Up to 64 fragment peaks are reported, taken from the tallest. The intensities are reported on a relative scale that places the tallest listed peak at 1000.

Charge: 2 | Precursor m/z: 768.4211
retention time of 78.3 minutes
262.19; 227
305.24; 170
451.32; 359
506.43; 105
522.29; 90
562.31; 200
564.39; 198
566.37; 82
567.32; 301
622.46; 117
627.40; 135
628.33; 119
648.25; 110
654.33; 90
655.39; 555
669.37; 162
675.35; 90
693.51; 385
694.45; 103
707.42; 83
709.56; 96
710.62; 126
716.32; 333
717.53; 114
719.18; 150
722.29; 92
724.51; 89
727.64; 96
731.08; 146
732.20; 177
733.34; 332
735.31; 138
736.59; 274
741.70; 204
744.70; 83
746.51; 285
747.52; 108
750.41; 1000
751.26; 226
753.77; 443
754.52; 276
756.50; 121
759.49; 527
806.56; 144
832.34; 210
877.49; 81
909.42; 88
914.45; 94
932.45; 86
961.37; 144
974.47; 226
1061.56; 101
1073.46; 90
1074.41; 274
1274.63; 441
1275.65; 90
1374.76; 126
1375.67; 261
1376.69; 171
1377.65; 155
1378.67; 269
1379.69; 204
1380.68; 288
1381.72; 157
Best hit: [+304.2071]-GLSPSSVVQDSR
Chance of being right: 0.75
Fragment assignments:
| m/z | ion |
|---|---|
| 262.19 | y2 |
| 562.31 | b3 |
| 746.51 | b5 |
| 747.52 | b5 isotope |
| 759.49 | precursor-H2O++ |
| 877.49 | y8 |
| 914.45 | b7-H2O |
| 932.45 | b7 |
| 974.47 | y9 |
| 1061.56 | y10 |
| 1274.63 | b10 |
| 1275.65 | b10 isotope |

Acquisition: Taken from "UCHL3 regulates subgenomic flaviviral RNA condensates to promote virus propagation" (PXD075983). Organism of origin: Homo sapiens. Recorded for this sample: strain: HEK293; material: streptavidin pulldown of cell lysate; extract: biotinylated proteins (BASU proximity labelling, streptavidin enrichment); mixed conditions: ZIKV sfRNA-BoxB or control RNA motif, Zika virus or mock infection. The enzyme used for digestion was trypsin. Precursors were fragmented using CID; instrument: Q Exactive HF. Fragment masses are of low resolution, good to about 0.5 m/z.